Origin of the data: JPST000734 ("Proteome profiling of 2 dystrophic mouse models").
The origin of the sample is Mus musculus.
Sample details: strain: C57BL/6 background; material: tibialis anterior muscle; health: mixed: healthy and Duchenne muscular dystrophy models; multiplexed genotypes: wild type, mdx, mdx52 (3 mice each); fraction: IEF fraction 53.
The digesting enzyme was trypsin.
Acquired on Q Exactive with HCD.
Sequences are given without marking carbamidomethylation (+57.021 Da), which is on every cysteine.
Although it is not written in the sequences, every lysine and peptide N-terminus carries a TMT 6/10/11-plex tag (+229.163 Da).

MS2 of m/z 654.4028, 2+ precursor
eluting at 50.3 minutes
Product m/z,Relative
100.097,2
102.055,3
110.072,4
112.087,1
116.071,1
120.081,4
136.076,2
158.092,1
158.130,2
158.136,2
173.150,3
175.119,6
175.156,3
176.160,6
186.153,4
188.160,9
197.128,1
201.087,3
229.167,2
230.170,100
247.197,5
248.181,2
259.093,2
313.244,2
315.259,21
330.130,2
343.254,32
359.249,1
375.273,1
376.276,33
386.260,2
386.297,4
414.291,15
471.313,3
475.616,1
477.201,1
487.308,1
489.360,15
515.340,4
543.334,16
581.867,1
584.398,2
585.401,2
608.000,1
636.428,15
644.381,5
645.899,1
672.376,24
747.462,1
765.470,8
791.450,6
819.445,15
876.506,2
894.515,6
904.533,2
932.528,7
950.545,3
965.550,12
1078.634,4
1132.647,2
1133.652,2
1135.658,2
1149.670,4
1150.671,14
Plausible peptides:
1. LAEEFLK (99%)
Monoisotopic mass: 1306.7902 Da
Matched intensity: 77%
Backbone bonds with an ion: 6 of 6
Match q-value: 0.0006
Protein match: Dystonin (Dst, Q91ZU6)
Position in protein: 3381-3387
Species: Mus musculus
Order not shown by the fragments: none
Assigned peaks: [(102.055, "immonium E"), (120.081, "immonium F"), (201.087, "internal AE"), (230.170, "whole tag"), (259.093, "internal EE"), (315.259, "a1"), (330.130, "internal AEE"), (343.254, "b1"), (359.249, "y1-NH3"), (376.276, "y1"), (386.297, "a2"), (414.291, "b2"), (477.201, "internal AEEF"), (489.360, "y2"), (515.340, "a3"), (543.334, "b3"), (636.428, "y3"), (644.381, "a4"), (672.376, "b4"), (747.462, "y4-H2O"), (765.470, "y4"), (791.450, "a5"), (819.445, "b5"), (876.506, "y5-H2O"), (894.515, "y5"), (904.533, "a6"), (932.528, "b6"), (965.550, "y6")]